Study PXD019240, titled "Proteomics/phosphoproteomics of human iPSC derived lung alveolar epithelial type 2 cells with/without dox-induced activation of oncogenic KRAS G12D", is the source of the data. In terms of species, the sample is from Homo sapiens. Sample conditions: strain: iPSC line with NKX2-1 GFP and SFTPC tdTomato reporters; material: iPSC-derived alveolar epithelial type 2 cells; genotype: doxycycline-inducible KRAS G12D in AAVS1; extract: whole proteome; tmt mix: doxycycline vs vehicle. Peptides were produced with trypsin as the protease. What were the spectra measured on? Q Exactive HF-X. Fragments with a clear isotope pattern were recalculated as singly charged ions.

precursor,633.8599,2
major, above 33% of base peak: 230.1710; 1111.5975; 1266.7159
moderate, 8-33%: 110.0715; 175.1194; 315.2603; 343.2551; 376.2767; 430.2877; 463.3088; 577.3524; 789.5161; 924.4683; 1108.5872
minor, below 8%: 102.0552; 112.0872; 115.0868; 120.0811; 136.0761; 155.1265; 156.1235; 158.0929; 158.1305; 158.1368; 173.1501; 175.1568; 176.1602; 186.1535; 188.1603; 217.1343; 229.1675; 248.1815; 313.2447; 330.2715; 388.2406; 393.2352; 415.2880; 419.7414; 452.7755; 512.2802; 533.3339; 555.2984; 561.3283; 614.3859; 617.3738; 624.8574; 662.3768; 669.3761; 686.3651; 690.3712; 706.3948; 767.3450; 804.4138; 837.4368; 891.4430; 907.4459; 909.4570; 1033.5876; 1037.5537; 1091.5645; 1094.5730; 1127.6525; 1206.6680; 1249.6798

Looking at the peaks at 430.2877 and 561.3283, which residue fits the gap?
The match is methionine (M): gap 131.0406, residue mass 131.0405.

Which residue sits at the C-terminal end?
Lysine (K).

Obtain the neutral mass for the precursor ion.
1265.705 Da, which is the difference m/z − 1.00728 multiplied by 2.

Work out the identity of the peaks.
376.2767	y1 +K[+229.1629]
463.3088	y2 +S
577.3524	y3 +N
706.3948	y4 +E
837.4368	y5 +M
924.4683	y6 +S
343.2551	b1 +[+229.1629]-I
430.2877	b2 +S
561.3283	b3 +M
690.3712	b4 +E
804.4138	b5 +N
891.4430	b6 +S
907.4459	y6-NH3
315.2603	a1
533.3339	a3
662.3768	a4
624.8574	prec-H2O(2+)
1266.7159	prec
102.0552	immonium E
230.1710	tag ion

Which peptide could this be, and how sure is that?
[+229.1629]-ISMENSK[+229.1629] (prob. 0.99)

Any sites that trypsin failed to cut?
No missed cleavages.

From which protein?
1-phosphatidylinositol 4,5-bisphosphate phosphodiesterase beta-4 (PLCB4, Q15147), residues 1083 to 1089.